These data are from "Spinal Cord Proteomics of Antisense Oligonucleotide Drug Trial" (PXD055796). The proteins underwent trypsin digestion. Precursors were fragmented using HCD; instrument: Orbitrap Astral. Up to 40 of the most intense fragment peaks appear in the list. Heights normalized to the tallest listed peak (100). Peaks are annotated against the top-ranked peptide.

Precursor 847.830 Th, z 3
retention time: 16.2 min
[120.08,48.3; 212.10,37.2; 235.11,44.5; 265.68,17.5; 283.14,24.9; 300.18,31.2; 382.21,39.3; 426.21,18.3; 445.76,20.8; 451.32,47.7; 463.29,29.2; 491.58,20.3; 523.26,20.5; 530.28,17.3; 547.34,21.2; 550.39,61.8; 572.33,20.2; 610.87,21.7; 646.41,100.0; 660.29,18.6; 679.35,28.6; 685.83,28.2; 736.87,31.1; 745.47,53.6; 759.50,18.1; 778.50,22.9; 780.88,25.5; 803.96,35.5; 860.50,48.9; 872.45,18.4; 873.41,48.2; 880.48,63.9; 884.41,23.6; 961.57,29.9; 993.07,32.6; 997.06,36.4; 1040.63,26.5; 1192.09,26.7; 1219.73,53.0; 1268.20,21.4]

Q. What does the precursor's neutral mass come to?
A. Result 2540.468 Da; calc: (m/z − 1.00728) × 3.

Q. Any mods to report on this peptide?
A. Affirmative: a TMTpro tag on the N-terminus, deamidation on N5 and a TMTpro tag on K17.

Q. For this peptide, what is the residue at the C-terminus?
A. Lysine [K].

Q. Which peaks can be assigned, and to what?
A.
120.08	immonium F
283.14	internal-PNA
382.21	internal-VPNA
451.32	y1
547.34	b2
550.39	y2
646.41	b3
745.47	b4
778.50	y4
860.50	b5
1040.63	y6
1219.73	b8

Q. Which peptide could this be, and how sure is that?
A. (+304.21)-IEVVN(+0.98)FLVPNAVYDIVK(+304.21)
Match probability: 99%

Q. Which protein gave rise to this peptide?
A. Erlin-2 (ERLIN2, O94905), residues 89 to 105.

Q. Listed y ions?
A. y1, y2, y4 and y6.